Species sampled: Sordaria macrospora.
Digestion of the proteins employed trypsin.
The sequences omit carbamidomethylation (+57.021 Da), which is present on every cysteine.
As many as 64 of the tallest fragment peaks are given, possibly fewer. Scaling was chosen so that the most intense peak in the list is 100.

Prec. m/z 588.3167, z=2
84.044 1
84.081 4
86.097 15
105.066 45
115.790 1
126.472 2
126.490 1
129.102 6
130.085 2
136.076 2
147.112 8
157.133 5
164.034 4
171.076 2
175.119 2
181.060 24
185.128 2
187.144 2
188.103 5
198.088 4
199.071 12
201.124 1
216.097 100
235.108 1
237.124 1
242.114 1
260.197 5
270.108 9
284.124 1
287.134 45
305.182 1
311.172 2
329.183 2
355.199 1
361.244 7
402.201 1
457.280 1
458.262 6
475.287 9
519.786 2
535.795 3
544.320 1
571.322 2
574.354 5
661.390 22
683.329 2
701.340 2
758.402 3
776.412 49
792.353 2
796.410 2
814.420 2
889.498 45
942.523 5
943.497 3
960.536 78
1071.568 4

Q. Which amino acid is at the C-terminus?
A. K, lysine.

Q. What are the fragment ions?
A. 147.112 [y1 +K]; 260.197 [y2 +L]; 361.244 [y3 +T]; 475.287 [y4 +N]; 574.354 [y5 +V]; 661.390 [y6 +S]; 776.412 [y7 +D]; 889.498 [y8 +L]; 960.536 [y9 +A]; 216.097 [b2 +SQ]; 287.134 [b3 +A]; 701.340 [b7]; 129.102 [y1-H2O]; 130.085 [y1-NH3]; 457.280 [y4-H2O]; 458.262 [y4-NH3]; 758.402 [y7-H2O]; 942.523 [y9-H2O]; 943.497 [y9-NH3]; 1071.568 [y10-NH3]; 535.795 [y10-H2O^2+]; 198.088 [b2-H2O]; 199.071 [b2-NH3]; 270.108 [b3-NH3]; 683.329 [b7-H2O]; 188.103 [a2]; 157.133 [internal AL-CO]; 185.128 [internal AL]; 311.172 [internal NTL-H2O]; 329.183 [internal NTL]; 84.044 [Q-NH3 immonium]; 84.081 [K-NH3 immonium]; 86.097 [L/I immonium]

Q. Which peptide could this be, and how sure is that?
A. SQALDSVNTLK
Confidence: 99%
Competing matches: nothing close

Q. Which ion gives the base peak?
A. At m/z 216.097 the ion is b2, which denotes the first 2 residues (SQ), charge 1+.

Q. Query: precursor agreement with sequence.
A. The expected m/z is 588.3170, making the error -0.4 ppm.

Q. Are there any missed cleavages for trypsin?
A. Zero missed sites.

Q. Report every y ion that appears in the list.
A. y1, y2, y3, y4, y5, y6, y7, y8 and y9.